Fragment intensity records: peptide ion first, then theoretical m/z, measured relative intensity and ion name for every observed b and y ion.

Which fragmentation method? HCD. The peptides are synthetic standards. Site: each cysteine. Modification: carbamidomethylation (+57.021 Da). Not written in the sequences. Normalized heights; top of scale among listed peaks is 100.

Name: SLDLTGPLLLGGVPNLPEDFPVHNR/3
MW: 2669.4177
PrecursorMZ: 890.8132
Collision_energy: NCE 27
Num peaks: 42
175.1190 5 y1
201.1234 37 b2
289.1619 9 y2
311.6746 2 y5(2+)
316.1503 99 b3
385.2088 5 y6(2+)
426.2208 10 y3
429.2344 17 b4
525.2892 3 y4
530.2820 22 b5
555.7700 33 y9(2+)
587.3035 11 b6
612.3120 7 y10(2+)
622.3420 25 y5
684.3563 2 b7
717.8599 99 y12(2+)
767.3940 5 y13(2+)
769.4104 30 y6
795.9048 10 y14(2+)
797.4404 7 b8
824.4155 61 y15(2+)
880.9576 55 y16(2+)
884.4373 7 y7
910.5244 13 b9
937.4996 22 y17(2+)
994.0416 3 y18(2+)
1013.4799 3 y8
1023.6085 8 b10
1042.5680 62 y19(2+)
1071.0787 100 y20(2+)
1110.5327 75 y9
1121.6025 68 y21(2+)
1178.1447 9 y22(2+)
1223.6167 6 y10
1235.6581 29 y23(2+)
1337.6597 3 y11
1434.7124 71 y12
1533.7809 2 y13
1560.8995 2 b16
1590.8024 2 y14
1647.8237 9 y15
1760.9078 3 y16

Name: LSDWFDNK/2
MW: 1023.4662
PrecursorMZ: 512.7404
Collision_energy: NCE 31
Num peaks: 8
201.1234 19 b2
261.1557 57 y2
316.1503 11 b3
376.1827 32 y3
523.2511 48 y4
709.3304 40 y5
824.3574 60 y6
911.3893 100 y7

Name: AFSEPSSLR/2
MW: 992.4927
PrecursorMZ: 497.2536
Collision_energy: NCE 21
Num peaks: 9
219.1128 38 b2
280.1635 12 y5(2+)
306.1448 11 b3
388.2009 6 y7(2+)
435.1874 14 b4
461.7351 7 y8(2+)
559.3198 100 y5
688.3624 14 y6
775.3945 93 y7

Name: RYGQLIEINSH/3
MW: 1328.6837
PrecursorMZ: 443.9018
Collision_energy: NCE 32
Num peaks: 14
156.0768 77 y1
243.1088 27 y2
253.1295 5 b4(2+)
320.1717 3 b2
357.1517 22 y3
377.1932 10 b3
470.2358 16 y4
477.2562 17 y8(2+)
505.2518 100 b4
599.2784 33 y5
618.3358 77 b5
712.3624 8 y6
731.4199 5 b6
860.4625 4 b7

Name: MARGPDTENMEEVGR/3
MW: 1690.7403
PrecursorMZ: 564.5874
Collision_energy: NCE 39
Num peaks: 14
175.1190 53 y1
232.1404 34 y2
331.2088 54 y3
359.1860 22 b3
416.2075 6 b4
460.2514 96 y4
513.2602 5 b5
589.2940 100 y5
628.2872 95 b6
720.3345 44 y6
729.3348 28 b7
834.3774 31 y7
858.3774 41 b8
972.4203 42 b9

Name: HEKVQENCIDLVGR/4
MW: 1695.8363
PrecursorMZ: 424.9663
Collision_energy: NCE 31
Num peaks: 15
175.1190 29 y1
222.6501 2 y4(2+)
232.1404 52 y2
267.1088 11 b2
331.2088 80 y3
342.4872 3 b8(3+)
433.2118 28 b7(2+)
444.2929 63 y4
513.2271 38 b8(2+)
559.3198 100 y5
622.3307 9 b5
627.2826 21 b10(2+)
733.3588 2 b12(2+)
751.3734 7 b6
865.4163 4 b7

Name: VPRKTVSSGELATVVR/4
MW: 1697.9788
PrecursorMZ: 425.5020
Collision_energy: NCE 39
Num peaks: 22
175.1190 79 y1
187.1315 2 y3(2+)
197.1284 8 b2
237.6554 3 y4(2+)
274.1874 72 y2
291.6897 4 b5(2+)
341.2239 1 b6(2+)
353.2296 8 b3
373.2558 59 y3
428.2560 3 b8(2+)
456.7667 8 b9(2+)
474.3035 100 y4
481.3245 4 b4
521.2880 25 b10(2+)
545.3406 28 y5
577.8300 4 b11(2+)
582.3722 11 b5
658.4246 2 y6
681.4406 5 b6
768.4727 5 b7
912.5261 5 b9
1041.5687 12 b10

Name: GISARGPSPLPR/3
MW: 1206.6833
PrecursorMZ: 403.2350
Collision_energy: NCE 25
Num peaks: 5
171.1128 4 b2
272.1717 1 y2
475.7802 4 y9(2+)
482.3085 3 y4
519.2961 100 y10(2+)

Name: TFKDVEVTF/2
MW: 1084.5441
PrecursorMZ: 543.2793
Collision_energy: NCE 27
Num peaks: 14
166.0863 82 y1
249.1234 15 b2
267.1339 100 y2
360.6818 4 b6(2+)
366.2024 2 y3
377.2183 2 b3
410.2160 7 b7(2+)
460.7398 19 b8(2+)
492.2453 7 b4
591.3137 13 b5
720.3563 40 b6
819.4247 64 b7
837.4352 12 y7
920.4724 22 b8